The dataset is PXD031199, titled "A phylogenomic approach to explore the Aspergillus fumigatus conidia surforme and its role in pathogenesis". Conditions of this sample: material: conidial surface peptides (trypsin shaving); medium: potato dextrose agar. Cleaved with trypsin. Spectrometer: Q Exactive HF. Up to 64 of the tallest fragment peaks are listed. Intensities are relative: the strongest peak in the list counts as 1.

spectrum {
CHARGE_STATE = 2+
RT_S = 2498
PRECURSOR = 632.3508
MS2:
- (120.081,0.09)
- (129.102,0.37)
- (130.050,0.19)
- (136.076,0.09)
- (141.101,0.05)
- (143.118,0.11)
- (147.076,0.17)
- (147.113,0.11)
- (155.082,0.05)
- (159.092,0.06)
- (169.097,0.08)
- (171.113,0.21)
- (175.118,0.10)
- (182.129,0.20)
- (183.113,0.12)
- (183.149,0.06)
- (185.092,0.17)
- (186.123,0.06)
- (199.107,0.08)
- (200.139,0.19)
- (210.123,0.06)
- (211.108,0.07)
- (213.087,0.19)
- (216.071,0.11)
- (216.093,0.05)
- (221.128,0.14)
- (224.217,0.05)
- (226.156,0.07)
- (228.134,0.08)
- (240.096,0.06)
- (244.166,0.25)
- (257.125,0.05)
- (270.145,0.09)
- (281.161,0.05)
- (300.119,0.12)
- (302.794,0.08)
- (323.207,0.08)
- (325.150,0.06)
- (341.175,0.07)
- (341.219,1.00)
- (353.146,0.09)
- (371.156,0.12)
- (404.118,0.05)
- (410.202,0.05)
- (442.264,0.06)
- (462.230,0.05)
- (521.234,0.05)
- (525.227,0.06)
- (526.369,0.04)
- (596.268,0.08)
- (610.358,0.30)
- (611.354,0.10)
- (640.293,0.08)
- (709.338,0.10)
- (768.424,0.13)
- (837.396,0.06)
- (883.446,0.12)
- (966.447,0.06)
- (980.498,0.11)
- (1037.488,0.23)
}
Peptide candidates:
1. LGLPDSAPATPPK: weak
2. IGLPDSAPATPPK: weak
Measured neutral mass: 1262.687 Da
Identified fragments (best match): 147.113 is y1 +K | 244.166 is y2 +P | 341.219 is y3 +P | 442.264 is y4 +T | 610.358 is y6 +PA | 768.424 is y8 +SA | 883.446 is y9 +D | 980.498 is y10 +P | 171.113 is b2 +LG | 129.102 is y1-H2O | 226.156 is y2-H2O | 323.207 is y3-H2O | 143.118 is a2 | 270.145 is PAT internal | 300.119 is PDS internal | 371.156 is PDSA internal